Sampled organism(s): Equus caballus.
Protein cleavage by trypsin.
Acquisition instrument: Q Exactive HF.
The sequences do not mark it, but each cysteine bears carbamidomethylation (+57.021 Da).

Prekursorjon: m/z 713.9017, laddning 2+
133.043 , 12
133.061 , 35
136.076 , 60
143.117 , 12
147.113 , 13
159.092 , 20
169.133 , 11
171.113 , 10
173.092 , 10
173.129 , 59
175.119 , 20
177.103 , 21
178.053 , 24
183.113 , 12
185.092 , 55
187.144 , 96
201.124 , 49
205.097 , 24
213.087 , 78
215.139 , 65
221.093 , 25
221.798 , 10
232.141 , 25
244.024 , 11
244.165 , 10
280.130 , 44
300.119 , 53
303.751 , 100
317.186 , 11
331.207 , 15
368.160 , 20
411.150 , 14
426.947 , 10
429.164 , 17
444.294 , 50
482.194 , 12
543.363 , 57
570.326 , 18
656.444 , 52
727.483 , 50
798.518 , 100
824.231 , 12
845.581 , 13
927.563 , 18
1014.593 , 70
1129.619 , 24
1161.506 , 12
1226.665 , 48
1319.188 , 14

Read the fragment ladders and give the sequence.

The precursor ion (m/z 713.9017, charge 2+) has a neutral mass of 1425.789 Da.

The y ions, taken from the C-terminus, build up from water plus a proton (19.018):
y1 175.119: +156.101 = R
y2 232.141: +57.022 = G
y3 331.207: +99.066 = V
y4 444.294: +113.087 = L/I
y5 543.363: +99.069 = V
y6 656.444: +113.081 = L/I
y7 727.483: +71.039 = A
y8 798.518: +71.035 = A
y9 927.563: +129.045 = E
y10 1014.593: +87.030 = S
y11 1129.619: +115.026 = D
y12 1226.665: +97.046 = P
From the final y ion to the full peptide (MH+): 200.13 = a gap that may be L/I + S, or T + V (this step gives no order)

Partial sequence: (200.13 Da)PDSEAALVLVGR. Each L may be isoleucine.

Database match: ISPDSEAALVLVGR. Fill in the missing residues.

IS accounts for the 200.13 gap (calc. 200.116).
Calculated mass 1425.783 Da; observed 1425.789 Da.

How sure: 0.99
Fragment ions: 173.129 [a2]; 175.119 [y1]; 183.113 [b2-H2O]; 185.092 [SP internal]; 201.124 [b2]; 213.087 [PD internal]; 232.141 [y2]; 300.119 [SPD internal]; 331.207 [y3]; 429.164 [PDSE internal]; 444.294 [y4]; 543.363 [y5]; 656.444 [y6]; 727.483 [y7]; 798.518 [y8]; 927.563 [y9]; 1014.593 [y10]; 1129.619 [y11]; 1226.665 [y12]